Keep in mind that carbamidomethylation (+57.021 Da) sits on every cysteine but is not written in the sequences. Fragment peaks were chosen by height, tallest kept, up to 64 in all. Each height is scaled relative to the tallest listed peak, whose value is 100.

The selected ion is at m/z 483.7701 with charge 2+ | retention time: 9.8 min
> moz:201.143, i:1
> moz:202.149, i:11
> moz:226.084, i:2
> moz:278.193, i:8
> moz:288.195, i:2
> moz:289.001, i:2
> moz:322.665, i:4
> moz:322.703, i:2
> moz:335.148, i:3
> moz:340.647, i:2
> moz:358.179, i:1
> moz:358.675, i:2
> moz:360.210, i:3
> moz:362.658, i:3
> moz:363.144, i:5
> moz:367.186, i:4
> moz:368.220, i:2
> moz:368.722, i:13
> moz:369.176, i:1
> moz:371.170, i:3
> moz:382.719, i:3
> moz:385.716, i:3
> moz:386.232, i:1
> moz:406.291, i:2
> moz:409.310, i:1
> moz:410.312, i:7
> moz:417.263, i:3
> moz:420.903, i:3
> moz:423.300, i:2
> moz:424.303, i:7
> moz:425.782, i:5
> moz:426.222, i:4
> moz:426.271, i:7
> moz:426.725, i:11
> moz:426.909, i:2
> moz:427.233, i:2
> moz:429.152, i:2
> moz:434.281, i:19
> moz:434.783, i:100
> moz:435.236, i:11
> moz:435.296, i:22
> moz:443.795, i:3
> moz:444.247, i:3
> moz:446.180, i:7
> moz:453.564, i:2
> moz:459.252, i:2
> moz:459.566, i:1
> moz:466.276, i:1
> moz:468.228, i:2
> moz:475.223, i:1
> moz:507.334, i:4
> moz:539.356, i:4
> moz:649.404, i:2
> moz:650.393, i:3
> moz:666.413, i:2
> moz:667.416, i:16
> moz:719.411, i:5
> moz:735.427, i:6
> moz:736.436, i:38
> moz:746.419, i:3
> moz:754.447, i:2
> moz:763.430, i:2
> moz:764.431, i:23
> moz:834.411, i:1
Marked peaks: 434.783 (parent-H3PO4++); 736.436 (y6-H3PO4); 667.416 (y5); 368.722 (y6-H3PO4++); 202.149 (b2-H3PO4); 278.193 (y2); 410.312 (y3); 539.356 (y4); 650.393 (y5-NH3); 459.252 (b4-H3PO4); 649.404 (y5-H2O); 834.411 (y6)
Proposed peptide: K[+4.0251]S[+79.9663]QEK[+4.0251]PR[+6.0201]
Confidence: 0.99
PTMs: a SILAC label on K1, phosphorylation on S2, a SILAC label on K5 and a heavy SILAC label on R7; Formula: C30[13C]6H58[2H]8N13O15P; Calculated monoisotopic mass: 965.5242 Da; Precursor error: +1.5 ppm; From protein: Aspartate--tRNA ligase, cytoplasmic (DARS1, P14868); Taxon: Homo sapiens

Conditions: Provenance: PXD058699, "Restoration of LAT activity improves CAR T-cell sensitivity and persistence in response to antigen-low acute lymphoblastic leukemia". The specimen is from Homo sapiens. The study asks why CD22BBz CAR T-cells respond poorly to antigen-low leukemia, using SILAC phosphoproteomics. CD22BBz CAR Jurkat cells were co-incubated for 15 minutes with NALM6 cells expressing wild-type or low CD22. Heavy and light CAR-Jurkat cells were mixed per replicate, with label-flip in two of four replicates. Sample conditions: strain: Jurkat (CD22BBz CAR clone) co-incubated with NALM6; material: cells; time: 15 min co-incubation; extract: phosphopeptides (TiO2 and Fe-NTA enrichment); fraction: high pH fraction 11. Digested with trypsin. Instrument and fragmentation method: Q Exactive HF-X, HCD.